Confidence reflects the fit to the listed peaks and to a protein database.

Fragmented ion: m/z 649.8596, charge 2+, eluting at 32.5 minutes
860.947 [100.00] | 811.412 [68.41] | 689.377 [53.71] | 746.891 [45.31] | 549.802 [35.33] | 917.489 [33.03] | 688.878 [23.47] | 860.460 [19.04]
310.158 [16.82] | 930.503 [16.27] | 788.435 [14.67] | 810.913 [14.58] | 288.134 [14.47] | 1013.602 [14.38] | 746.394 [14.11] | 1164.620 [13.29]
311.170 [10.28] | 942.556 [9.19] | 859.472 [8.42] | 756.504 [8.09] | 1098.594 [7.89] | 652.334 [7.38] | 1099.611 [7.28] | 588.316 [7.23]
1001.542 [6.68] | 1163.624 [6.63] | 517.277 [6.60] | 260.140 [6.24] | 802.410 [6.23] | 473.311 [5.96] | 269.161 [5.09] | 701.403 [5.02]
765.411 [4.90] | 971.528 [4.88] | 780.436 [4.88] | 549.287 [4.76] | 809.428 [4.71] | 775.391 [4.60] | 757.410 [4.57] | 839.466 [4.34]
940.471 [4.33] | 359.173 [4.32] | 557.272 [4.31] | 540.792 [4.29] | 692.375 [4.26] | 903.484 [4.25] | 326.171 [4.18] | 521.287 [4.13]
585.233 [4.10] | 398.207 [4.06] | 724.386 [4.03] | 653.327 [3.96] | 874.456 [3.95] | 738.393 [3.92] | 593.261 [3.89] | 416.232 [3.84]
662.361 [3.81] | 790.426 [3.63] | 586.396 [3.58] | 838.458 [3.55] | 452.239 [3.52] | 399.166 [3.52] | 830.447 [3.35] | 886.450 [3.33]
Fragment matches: 269.161: y_2+, 416.232: y_3+, 517.277: y_4+, 588.316: y_5+, 701.403: y_6+, 788.435: y_7+, 859.472: y_8+, 930.503: y_9+, 1001.542: y_10+, 1098.594: y_11+, 549.802: y_11++, 540.792: y_11-H2O++
Sequence: SIPAAASLATFIH
Assignment confidence: secure, 99%
Modifications: none
Calculated monoisotopic mass: 1297.7030 Da
Precursor error: +1.2 ppm
Matched intensity: 16%
Neutral mass: 1297.705 Da
Residues whose order the peaks leave open: S1-I2, I12-H13

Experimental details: Species: Myxococcus xanthus. Recorded for this sample: material: cells; treatment: biotin 100 µM and cephalexin 35 µg/ml; time: 4 h; medium: 1% CTT liquid medium; extract: streptavidin enrichment of biotinylated proteins, on-bead tryptic digest. Protease for the digest: trypsin. Instrument: Orbitrap Exploris 480 (fragmentation by HCD).